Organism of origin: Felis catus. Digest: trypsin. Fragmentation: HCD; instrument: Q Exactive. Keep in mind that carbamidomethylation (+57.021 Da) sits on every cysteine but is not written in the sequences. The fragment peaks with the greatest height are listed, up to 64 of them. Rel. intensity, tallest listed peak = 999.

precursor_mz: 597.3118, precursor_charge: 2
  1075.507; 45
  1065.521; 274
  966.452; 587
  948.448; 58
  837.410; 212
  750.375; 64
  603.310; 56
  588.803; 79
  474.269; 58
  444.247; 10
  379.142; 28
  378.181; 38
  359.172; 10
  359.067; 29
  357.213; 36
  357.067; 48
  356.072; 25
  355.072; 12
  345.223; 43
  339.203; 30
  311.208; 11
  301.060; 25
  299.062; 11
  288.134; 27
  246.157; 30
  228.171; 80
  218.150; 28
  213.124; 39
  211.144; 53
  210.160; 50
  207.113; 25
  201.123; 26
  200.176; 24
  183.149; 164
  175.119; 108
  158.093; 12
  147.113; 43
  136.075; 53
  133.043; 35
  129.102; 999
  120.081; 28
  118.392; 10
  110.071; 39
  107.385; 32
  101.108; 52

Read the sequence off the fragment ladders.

The precursor's neutral mass is 1192.609 Da, given m/z 597.3118 and charge 2+.

In the y series, reading runs from the C-terminus and begins at water plus a proton (19.018):
y1 175.119: +156.101 = R
y2 246.157: +71.038 = A
y3 345.223: +99.066 = V
y4 474.269: +129.046 = E
y5 603.310: +129.041 = E
y6 750.375: +147.065 = F
y7 837.410: +87.035 = S
y8 966.452: +129.042 = E
y9 1065.521: +99.069 = V
Between the last y ion and the whole peptide (MH+): 128.10 = K

From the N-terminus, the b series, with one proton (1.007) as its origin:
b2 228.171: +227.164 = possibly K + V (order not shown)
b3 357.213: +129.042 = E
b4 444.247: +87.034 = S

We match the spectrum to KVESFEEVAR, calculated mass 1192.609 Da.

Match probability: 99%
Peak assignments:
m/z 101.11: a1
m/z 120.08: imm(F)
m/z 158.09: y1-NH3
m/z 175.12: y1
m/z 200.18: a2
m/z 210.16: b2-H2O
m/z 211.14: b2-NH3
m/z 228.17: b2
m/z 246.16: y2
m/z 339.20: b3-H2O
m/z 345.22: y3
m/z 357.21: b3
m/z 444.25: b4
m/z 474.27: y4
m/z 588.80: prec-NH3 2+
m/z 603.31: y5
m/z 750.38: y6
m/z 837.41: y7
m/z 966.45: y8
m/z 1065.52: y9